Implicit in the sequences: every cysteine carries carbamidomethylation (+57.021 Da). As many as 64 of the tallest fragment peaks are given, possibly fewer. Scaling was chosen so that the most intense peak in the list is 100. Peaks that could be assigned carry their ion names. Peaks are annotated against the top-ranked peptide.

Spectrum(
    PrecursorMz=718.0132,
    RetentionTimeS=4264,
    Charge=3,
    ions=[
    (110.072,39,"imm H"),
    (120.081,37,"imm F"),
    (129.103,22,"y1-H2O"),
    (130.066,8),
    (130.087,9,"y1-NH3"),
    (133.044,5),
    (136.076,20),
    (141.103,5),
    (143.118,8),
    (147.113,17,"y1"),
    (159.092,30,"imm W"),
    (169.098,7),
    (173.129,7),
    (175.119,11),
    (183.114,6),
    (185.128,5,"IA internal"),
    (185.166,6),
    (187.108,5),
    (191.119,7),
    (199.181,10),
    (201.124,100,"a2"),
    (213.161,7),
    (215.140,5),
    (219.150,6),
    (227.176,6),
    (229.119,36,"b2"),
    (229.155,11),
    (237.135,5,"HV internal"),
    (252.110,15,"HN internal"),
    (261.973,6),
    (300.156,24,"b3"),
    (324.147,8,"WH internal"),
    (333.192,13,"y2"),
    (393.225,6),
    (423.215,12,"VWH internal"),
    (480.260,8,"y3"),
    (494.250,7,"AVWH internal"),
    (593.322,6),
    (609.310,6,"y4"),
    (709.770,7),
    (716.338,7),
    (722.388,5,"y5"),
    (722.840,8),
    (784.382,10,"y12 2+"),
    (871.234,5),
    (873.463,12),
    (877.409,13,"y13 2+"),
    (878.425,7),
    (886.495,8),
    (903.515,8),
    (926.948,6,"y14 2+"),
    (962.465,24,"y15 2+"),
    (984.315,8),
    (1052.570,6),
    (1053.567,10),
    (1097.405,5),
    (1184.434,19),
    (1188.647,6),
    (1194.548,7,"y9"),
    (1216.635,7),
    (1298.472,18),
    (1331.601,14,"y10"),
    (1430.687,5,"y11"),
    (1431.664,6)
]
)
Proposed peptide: DIAVWHVHNDNELEFWK, probability 99%
Elemental formula: C100H138N26O28
Calculated mass: 2151.0174 Da
Share of listed intensity explained: 61%
Bond coverage: 12 of 16
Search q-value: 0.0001
Precursor neutral mass: 2151.018 Da

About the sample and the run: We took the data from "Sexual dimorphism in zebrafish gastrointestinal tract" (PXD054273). The sample under study is from Danio rerio. The proteins had been digested by trypsin. Instrument: Q Exactive HF (fragmentation by HCD).